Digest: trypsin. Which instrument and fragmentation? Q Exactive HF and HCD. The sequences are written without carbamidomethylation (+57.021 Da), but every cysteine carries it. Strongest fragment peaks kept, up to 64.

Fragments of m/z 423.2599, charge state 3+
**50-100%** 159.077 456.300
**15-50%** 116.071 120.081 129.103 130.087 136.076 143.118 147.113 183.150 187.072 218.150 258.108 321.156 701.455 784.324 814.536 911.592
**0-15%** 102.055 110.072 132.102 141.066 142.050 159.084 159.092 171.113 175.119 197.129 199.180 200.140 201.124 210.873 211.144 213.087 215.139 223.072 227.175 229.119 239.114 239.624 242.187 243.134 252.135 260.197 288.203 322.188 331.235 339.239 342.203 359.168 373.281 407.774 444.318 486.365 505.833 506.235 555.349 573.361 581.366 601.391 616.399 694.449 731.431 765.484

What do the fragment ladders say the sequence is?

For the precursor at m/z 423.2599 in charge state 3+, the neutral mass is 1266.758 Da.

y ions in order from the C-terminus, measured from water plus a proton (19.018):
y1 147.113: +128.095 = K
y2 218.150: +71.037 = A
y3 331.235: +113.085 = L/I
y4 444.318: +113.083 = L/I
y5 573.361: +129.043 = E
y6 701.455: +128.094 = K
y7 814.536: +113.081 = L/I
y8 911.592: +97.056 = P
What is left from the last y ion to MH+: 356.17 = a gap (residues unknown)

b series, read from the N-terminus, beginning at a proton (1.007):
b ion 187.072: +186.065 = maybe W, or A + D, or E + G; order not shown
b ion 258.108: +71.036 = A

The complement of y 911.592 lies 99.07 from b 258.108: V

These singly charged ions give only part of the sequence: (186.065 Da)AVPLKELLAK. Read L as L or I.

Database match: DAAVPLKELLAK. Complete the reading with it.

DA weighs 186.064, for the gap of 186.065.
Whole peptide: calculated 1266.755 Da, measured 1266.758.

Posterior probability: 0.99
Fragment annotation: 102.055 imm(E), 129.103 y1-H2O, 130.087 y1-NH3, 143.118 int(AV-CO), 147.113 y1, 159.077 a2, 171.113 int(AV), 183.150 int(PL-CO), 187.072 b2, 197.129 int(VP), 199.180 int(LL-CO), 200.140 y2-H2O, 201.124 y2-NH3, 211.144 int(PL), 215.139 int(EL-CO), 218.150 y2, 227.175 int(LL), 242.187 int(LK), 243.134 int(EL), 258.108 b3, 331.235 y3, 339.239 int(PLK), 407.774 y7²⁺, 444.318 y4, 456.300 y8²⁺, 505.833 y9²⁺, 555.349 y5-H2O, 573.361 y5, 581.366 int(PLKEL), 694.449 int(PLKELL), 701.455 y6, 814.536 y7, 911.592 y8